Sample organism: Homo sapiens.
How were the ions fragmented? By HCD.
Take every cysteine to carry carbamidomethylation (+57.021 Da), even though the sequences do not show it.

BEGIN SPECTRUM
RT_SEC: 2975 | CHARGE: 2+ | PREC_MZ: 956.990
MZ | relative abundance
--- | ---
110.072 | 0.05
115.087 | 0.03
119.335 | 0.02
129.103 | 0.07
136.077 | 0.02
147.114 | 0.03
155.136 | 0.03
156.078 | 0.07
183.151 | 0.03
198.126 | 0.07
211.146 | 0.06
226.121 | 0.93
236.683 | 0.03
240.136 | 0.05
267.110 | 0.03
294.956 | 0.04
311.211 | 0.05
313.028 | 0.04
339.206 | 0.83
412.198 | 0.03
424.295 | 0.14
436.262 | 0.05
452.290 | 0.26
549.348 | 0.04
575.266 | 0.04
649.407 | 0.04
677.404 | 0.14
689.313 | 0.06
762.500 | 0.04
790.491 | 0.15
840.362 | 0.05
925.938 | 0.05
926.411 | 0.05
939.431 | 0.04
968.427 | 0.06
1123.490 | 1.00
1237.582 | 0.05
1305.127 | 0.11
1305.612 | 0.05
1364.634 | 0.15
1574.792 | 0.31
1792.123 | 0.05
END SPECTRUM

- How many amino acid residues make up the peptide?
  It contains 17 residues.

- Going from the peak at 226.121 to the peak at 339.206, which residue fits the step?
  The residue matching the gap of 113.085 is leucine or isoleucine (L/I), residue mass 113.084.

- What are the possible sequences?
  {"PQLPIGAIPSSYNYQQH": "99%"}

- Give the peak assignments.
  110.072 [Imm-H], 136.077 [Imm-Y], 156.078 [y(1)], 183.151 [LP-CO internal], 198.126 [a(2)], 211.146 [LP internal], 226.121 [b(2)], 267.110 [y(2)-NH3], 311.211 [a(3)], 339.206 [b(3)], 412.198 [y(3)], 436.262 [b(4)], 452.290 [QLPI internal], 549.348 [b(5)], 575.266 [y(4)], 649.407 [a(7)], 677.404 [b(7)], 689.313 [y(5)], 790.491 [b(8)], 1123.490 [y(9)], 1364.634 [y(12)]

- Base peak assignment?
  The ion observed at m/z 1123.490 is y(9). It represents the last 9 residues (PSSYNYQQH), charge 1+.